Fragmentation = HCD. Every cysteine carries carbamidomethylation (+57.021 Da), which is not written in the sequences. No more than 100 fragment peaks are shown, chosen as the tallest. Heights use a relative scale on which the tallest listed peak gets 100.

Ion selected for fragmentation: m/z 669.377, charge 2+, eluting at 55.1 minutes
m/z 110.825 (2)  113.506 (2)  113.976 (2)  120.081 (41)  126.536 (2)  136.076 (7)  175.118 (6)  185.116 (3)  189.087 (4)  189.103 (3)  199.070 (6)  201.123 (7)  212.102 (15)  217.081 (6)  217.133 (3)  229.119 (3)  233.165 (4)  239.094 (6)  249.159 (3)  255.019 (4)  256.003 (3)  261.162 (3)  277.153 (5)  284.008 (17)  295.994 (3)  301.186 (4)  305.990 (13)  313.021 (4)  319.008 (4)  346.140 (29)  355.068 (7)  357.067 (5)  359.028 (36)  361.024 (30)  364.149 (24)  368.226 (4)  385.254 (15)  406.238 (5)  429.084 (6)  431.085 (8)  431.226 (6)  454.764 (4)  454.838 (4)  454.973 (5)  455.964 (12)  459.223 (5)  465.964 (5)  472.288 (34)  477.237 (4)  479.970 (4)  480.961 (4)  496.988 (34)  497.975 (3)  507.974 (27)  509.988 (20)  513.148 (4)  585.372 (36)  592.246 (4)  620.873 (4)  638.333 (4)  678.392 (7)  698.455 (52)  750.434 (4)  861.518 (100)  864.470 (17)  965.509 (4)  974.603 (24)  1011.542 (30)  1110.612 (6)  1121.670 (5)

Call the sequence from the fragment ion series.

For the precursor at m/z 669.377 in charge state 2+, the neutral mass is 1336.739 Da.

Series: y; read from: C-terminus; start: water plus a proton (19.018):
y1 175.118: +156.100 = R
y3 385.254: +210.136 = a gap, perhaps L/I + P
y4 472.288: +87.034 = S
y5 585.372: +113.084 = L/I
y6 698.455: +113.083 = L/I
y7 861.518: +163.063 = Y
y8 974.603: +113.085 = L/I
y9 1121.670: +147.067 = F
Whole peptide (MH+) minus the last y ion: 216.08 = a gap, perhaps D + T, or E + S

b series, N-terminal residue first, counted from a proton (1.007):
b2 217.081: +216.074 = a gap, perhaps D + T, or E + S
b3 364.149: +147.068 = F
b4 477.237: +113.088 = L/I

Together the steps give {216.074}FLYLLS{210.136}R, with each open stretch written as its mass. Read L as L or I.

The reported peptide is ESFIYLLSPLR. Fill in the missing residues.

ES accounts for the 216.074 gap (calc. 216.075).
PL accounts for the 210.136 gap (calc. 210.137).
Peptide mass: 1336.739 Da (calculated).

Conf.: 0.99
Assignments: imm F 120.081, imm Y 136.076, y1+ 175.118, a2+ 189.087, b2-H2O+ 199.070, int(LS) 201.123, b2+ 217.081, int(FI-CO) 233.165, int(IY-CO) 249.159, int(FI) 261.162, int(IY) 277.153, b3-H2O+ 346.140, b3+ 364.149, y3-NH3+ 368.226, y3+ 385.254, b4-H2O+ 459.223, y4+ 472.288, b4+ 477.237, y5+ 585.372, y6+ 698.455, y7+ 861.518, y8+ 974.603, y9+ 1121.670